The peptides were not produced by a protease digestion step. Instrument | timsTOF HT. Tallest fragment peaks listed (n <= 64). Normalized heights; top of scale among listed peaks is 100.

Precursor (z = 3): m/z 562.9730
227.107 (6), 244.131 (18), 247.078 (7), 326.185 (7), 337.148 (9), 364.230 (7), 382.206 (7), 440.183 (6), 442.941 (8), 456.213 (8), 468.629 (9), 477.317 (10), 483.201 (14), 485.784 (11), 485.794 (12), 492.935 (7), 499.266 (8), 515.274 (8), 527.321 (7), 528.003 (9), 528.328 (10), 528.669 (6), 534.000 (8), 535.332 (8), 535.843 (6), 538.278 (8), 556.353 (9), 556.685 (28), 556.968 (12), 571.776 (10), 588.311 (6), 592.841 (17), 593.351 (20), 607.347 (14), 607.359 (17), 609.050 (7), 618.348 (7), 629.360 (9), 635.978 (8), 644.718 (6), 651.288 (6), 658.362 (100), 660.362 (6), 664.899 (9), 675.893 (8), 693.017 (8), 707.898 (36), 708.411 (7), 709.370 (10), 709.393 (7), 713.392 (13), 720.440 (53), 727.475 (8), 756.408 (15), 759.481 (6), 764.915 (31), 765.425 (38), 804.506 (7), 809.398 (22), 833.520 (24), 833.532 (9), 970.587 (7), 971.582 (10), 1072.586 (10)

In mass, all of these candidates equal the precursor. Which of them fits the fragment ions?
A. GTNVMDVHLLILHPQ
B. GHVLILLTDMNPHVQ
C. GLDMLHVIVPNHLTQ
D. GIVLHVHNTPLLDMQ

(A)
For the b and y ions, the match counts are 11 for A, 0 for B, 1 for C and 1 for D.

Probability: 99%
Fragment annotation:
| m/z | ion |
|---|---|
| 227.11 | y2-NH3 |
| 244.13 | y2 |
| 477.32 | int. HLLI |
| 483.20 | int. MDVH |
| 485.79 | y8^2 |
| 535.33 | y9^2 |
| 556.97 | p-H2O^3 |
| 588.31 | b11-H2O^2 |
| 592.84 | y10^2 |
| 607.36 | y5 |
| 658.36 | y11^2 |
| 707.90 | y12^2 |
| 713.39 | b13-H2O^2 |
| 720.44 | y6 |
| 756.41 | y13-NH3^2 |
| 764.92 | y13^2 |
| 833.52 | y7 |
| 970.59 | y8 |